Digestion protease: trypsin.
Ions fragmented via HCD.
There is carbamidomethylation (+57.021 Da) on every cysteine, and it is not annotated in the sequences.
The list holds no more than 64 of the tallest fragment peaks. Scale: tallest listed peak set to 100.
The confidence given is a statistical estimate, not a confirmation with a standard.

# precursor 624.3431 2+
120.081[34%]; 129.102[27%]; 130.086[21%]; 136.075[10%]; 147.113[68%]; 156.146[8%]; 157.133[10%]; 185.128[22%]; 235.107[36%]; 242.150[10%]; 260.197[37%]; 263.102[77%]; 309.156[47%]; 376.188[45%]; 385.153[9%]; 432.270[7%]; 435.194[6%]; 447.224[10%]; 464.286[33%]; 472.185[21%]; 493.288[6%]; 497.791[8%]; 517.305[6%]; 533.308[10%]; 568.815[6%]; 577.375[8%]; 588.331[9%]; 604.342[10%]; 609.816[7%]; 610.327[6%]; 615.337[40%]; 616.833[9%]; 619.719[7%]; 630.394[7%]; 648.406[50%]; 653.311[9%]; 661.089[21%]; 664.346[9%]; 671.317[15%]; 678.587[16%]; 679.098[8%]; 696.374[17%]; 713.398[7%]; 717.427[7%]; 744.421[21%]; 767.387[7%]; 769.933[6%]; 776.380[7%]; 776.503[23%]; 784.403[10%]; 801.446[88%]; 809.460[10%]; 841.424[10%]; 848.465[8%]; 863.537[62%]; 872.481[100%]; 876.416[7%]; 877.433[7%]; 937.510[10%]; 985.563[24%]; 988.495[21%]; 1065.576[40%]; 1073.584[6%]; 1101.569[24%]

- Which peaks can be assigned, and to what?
  y1 = 147.113; y2 = 260.197; y4 = 464.286; y5 = 577.375; y6 = 648.406; y7 = 776.503; y8 = 863.537; y8++ = 432.270; y9++ = 497.791; y10++ = 533.308; b4 = 385.153; b5 = 472.185; b7 = 671.317; b8 = 784.403; b9 = 841.424; b10 = 988.495; b11 = 1101.569; y1-H2O = 129.102; y1-NH3 = 130.086; b7-H2O = 653.311; a11 = 1073.584; precursor-H2O++ = 615.337; ALG internal = 242.150; imm(F) = 120.081

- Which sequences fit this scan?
  1) (pyro)-QAAMSKALGFIK [secure, 99%]